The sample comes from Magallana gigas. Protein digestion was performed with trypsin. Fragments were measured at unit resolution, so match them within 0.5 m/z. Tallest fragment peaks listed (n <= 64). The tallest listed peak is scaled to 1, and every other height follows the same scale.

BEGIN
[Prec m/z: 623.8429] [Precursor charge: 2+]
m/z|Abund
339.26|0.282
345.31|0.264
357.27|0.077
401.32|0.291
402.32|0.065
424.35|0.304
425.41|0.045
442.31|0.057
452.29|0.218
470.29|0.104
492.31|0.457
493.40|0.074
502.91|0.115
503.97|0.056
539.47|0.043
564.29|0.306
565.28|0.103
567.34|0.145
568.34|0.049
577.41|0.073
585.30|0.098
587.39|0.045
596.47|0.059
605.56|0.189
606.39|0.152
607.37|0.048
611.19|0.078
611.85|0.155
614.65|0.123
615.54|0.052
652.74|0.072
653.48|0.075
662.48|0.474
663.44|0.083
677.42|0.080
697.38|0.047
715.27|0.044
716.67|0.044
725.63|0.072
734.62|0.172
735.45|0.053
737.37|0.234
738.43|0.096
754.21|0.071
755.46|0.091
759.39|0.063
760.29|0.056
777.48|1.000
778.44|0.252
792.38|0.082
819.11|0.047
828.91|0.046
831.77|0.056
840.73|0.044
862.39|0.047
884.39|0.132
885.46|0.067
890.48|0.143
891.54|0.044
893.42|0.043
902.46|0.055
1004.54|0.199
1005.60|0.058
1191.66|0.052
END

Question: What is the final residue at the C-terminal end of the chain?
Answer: R, that is, arginine.

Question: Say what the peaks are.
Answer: 345.31: y3+, 492.31: y4+, 605.56: y5+, 662.48: y6+, 777.48: y7+, 890.48: y8+, 1004.54: y9+, 502.91: y9++, 357.27: b3+, 470.29: b4+, 585.30: b5+, 755.46: b7+, 902.46: b8+, 587.39: y5-H2O+, 759.39: y7-H2O+, 339.26: b3-H2O+, 452.29: b4-H2O+, 567.34: b5-H2O+, 737.37: b7-H2O+, 884.39: b8-H2O+, 442.31: a4+, 493.40: y4+ M+1, 663.44: y6+ M+1, 778.44: y7+ M+1, 891.54: y8+ M+1, 1005.60: y9+ M+1

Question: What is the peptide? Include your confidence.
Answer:
1. ELNIDGLFGLR [99%]

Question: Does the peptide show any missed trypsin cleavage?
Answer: None.

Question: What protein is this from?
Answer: Uncharacterized protein (A0A8W8HQ94), residues 40 to 50; it is shared, with other genes numbering 1.

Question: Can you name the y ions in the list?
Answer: y3, y4, y5, y6, y7, y8 and y9.